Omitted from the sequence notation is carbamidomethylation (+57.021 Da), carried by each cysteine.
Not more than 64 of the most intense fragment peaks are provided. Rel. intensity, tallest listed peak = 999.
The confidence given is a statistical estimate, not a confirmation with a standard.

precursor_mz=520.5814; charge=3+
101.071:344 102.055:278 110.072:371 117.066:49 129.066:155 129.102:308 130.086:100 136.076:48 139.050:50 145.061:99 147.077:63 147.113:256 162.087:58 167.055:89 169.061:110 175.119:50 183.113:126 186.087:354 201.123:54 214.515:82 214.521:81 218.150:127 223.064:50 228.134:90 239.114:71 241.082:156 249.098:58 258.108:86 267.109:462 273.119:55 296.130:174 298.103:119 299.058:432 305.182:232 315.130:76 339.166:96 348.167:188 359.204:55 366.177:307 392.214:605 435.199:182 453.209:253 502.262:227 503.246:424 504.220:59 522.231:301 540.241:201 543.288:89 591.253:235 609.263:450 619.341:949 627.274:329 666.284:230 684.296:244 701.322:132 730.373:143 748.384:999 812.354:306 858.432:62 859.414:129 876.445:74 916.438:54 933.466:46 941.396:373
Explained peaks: [(147.11, "y1"), (218.15, "y2"), (305.18, "y3"), (392.21, "y4"), (619.34, "y6"), (748.38, "y7"), (876.45, "y8"), (933.47, "y9"), (267.11, "b2"), (366.18, "b3"), (453.21, "b4"), (540.24, "b5"), (627.27, "b6"), (684.30, "b7"), (812.35, "b8"), (941.40, "b9"), (129.10, "y1-18"), (130.09, "y1-17"), (201.12, "y2-17"), (502.26, "y5-18"), (503.25, "y5-17"), (730.37, "y7-18"), (858.43, "y8-18"), (859.41, "y8-17"), (916.44, "y9-17"), (249.10, "b2-18"), (348.17, "b3-18"), (435.20, "b4-18"), (522.23, "b5-18"), (609.26, "b6-18"), (666.28, "b7-18"), (239.11, "a2"), (117.07, "internal SG-28"), (145.06, "internal SG"), (186.09, "internal GQ"), (228.13, "internal VQ"), (258.11, "internal QE"), (273.12, "internal SGQ"), (315.13, "internal GQE"), (101.07, "imm Q"), (102.06, "imm E"), (110.07, "imm H")]
Proposed peptide: HEVSSSGQEVQSSAK, 99%
Formula: C62H102N20O27
Error: +0.0 ppm
Cleavages seen: 12 of 14
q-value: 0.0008
Source protein: Keratin, type I cytoskeletal 9 (KRT9, P35527)
Residues: 354-368
Order not shown by the fragments: H1-E2, V10-Q11

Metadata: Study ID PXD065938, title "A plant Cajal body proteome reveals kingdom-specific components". The sample is from Nicotiana benthamiana. Sample details: material: leaf; extract: streptavidin-enriched biotinylated proteins; treatment: biotin labelling; method: Q Exactive HF, top7; pooled peak list. Peptides were produced with trypsin as the protease. Fragment peaks have been charge-reduced to 1+ wherever their charge could be determined.